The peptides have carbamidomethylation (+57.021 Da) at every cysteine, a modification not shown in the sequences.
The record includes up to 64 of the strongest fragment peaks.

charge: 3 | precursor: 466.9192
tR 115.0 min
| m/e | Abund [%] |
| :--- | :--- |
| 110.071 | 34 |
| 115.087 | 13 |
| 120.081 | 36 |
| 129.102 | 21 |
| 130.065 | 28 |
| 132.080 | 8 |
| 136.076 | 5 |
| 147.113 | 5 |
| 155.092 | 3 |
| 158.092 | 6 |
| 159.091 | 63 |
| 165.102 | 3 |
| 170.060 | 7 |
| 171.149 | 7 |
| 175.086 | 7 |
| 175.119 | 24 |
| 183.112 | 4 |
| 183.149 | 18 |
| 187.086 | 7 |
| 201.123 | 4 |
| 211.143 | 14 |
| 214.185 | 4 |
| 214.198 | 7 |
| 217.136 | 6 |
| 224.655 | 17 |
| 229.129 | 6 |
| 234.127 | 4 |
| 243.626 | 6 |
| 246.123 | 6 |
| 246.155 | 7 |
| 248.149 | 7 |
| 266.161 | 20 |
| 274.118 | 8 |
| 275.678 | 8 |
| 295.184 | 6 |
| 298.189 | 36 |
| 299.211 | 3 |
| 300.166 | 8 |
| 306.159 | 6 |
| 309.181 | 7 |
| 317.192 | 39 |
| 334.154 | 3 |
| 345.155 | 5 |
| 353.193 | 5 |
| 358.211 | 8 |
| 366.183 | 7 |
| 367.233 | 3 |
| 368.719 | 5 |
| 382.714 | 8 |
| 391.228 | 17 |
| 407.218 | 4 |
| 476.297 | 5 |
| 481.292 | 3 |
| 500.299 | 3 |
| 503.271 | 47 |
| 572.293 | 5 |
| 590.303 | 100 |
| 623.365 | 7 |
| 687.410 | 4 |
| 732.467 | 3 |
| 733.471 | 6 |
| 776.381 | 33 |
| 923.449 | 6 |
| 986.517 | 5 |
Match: HKPIFWSWAAR [confident, 99%]
Modified residues: none; Elemental formula: C69H95N19O13; Monoisotopic mass: 1397.7357 Da; Precursor error: +0.1 ppm; Bonds covered: 8 of 10; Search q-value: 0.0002; Neutral mass: 1397.736 Da
Peak identities: 110.071 immonium H, 120.081 immonium F, 158.092 y1-NH3, 159.091 immonium W, 175.119 y1, 183.149 internal PI-CO, 211.143 internal PI, 229.129 y2-NH3, 243.626 y4-NH3++, 246.123 internal WS-CO, 246.155 y2, 248.149 b2-H2O, 266.161 b2, 274.118 internal WS, 300.166 y3-NH3, 306.159 internal FW-CO, 317.192 y3, 334.154 internal FW, 345.155 internal SWA, 358.211 internal PIF, 476.297 b4, 503.271 y4, 572.293 y5-H2O, 590.303 y5, 623.365 b5, 776.381 y6, 923.449 y7

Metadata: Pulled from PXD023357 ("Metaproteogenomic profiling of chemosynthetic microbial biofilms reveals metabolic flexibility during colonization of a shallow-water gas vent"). Recorded for this sample: organism: microbial mat metagenome (Epsilon- and Gammaproteobacteria); material: filamentous microbial biofilm; setting: shallow-water marine gas vent, about 3 m depth; extract: total protein, Laemmli buffer and urea, in-gel trypsin digest; method: label-free nanoLC-MS/MS, C18, Q Exactive HF, data-dependent acquisition. For digestion, trypsin was used.